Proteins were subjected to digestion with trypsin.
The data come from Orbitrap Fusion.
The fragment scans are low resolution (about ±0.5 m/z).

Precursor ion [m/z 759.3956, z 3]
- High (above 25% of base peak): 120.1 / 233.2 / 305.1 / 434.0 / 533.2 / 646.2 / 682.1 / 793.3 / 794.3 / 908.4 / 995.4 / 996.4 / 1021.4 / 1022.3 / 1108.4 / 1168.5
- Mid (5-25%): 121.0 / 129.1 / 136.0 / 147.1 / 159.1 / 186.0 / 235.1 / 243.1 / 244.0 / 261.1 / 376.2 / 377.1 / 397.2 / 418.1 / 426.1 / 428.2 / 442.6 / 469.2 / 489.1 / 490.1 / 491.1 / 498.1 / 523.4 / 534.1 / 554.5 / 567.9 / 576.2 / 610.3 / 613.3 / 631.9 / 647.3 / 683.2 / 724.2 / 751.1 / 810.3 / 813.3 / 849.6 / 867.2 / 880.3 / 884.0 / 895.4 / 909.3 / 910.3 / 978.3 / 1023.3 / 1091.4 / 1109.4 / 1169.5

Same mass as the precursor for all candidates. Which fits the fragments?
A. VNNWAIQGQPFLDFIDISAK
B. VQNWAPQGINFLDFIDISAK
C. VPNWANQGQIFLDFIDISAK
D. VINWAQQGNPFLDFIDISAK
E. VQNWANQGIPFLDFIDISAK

C, namely VPNWANQGQIFLDFIDISAK.

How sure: 99%
Assignments:
147.1  y1
305.1  y3
418.1  y4
533.2  y5
646.2  y6
793.3  y7
397.2  y7²⁺
908.4  y8
1021.4  y9
1168.5  y10
682.1  b6
810.3  b7
867.2  b8
995.4  b9
1108.4  b10
469.2  a4
120.1  immonium F
159.1  immonium W
534.1  y5+i
647.3  y6+i
683.2  b6+i
909.3  y8+i
996.4  b9+i
1022.3  y9+i
1109.4  b10+i
1169.5  y10+i